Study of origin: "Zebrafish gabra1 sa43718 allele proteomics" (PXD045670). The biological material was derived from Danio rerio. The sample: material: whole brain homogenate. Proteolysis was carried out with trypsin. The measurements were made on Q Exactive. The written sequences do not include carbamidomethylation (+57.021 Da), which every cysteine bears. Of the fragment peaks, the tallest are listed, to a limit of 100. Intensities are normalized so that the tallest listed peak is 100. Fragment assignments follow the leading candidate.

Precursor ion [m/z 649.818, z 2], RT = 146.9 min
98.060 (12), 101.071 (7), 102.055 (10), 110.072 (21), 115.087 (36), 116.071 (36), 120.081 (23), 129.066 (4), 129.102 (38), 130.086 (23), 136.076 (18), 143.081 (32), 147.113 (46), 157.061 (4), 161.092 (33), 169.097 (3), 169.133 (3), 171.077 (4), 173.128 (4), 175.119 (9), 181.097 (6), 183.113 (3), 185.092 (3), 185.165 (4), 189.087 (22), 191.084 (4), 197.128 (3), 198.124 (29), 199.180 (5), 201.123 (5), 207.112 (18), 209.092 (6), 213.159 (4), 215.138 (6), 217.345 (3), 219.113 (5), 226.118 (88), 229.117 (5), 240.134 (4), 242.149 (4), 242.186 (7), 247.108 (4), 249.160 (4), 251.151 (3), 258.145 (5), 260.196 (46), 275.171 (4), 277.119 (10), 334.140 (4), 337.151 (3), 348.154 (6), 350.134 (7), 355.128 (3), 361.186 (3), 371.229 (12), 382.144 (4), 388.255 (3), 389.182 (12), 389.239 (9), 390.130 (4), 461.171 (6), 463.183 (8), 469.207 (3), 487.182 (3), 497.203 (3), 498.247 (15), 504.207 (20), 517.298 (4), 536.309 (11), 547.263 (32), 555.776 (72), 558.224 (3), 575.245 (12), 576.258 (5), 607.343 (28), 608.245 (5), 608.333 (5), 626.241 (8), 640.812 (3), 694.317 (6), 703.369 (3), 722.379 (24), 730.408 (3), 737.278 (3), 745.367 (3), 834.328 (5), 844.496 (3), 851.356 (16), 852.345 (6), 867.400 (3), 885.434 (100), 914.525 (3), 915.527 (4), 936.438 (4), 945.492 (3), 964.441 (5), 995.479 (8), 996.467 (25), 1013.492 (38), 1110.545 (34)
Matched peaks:
y1 +K	147.113
y2 +L	260.196
y3 +E	389.239
y4 +F	536.309
y5 +A	607.343
y7 +YD	885.434
y8 +Q	1013.492
y9 +P	1110.545
y9²⁺	555.776
b2 +ST	189.087
y1-H2O	129.102
y1-NH3	130.086
y2-H2O	242.186
y3-H2O	371.229
y8-H2O	995.479
y8-NH3	996.467
y8-H2O²⁺	498.247
y9-NH3²⁺	547.263
b2-H2O	171.077
a2	161.092
a3	258.145
prec-H2O²⁺	640.812
int PQ-CO	198.124
int AF	219.113
int PQ	226.118
int FE	277.119
int DAF	334.140
int AFE	348.154
int YDA	350.134
int PQY	389.182
int DAFE	463.183
int YDAF	497.203
int PQYD	504.207
int PQYDA	575.245
Q immonium	101.071
E immonium	102.055
F immonium	120.081
Y immonium	136.076
Putative peptide: STPQYDAFELK (99%)
Theoretical neutral mass: 1297.6190 Da
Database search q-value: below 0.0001
Source protein: Annexin (anxa2b, A8E5G1)
Residues: 104-114
Species: Danio rerio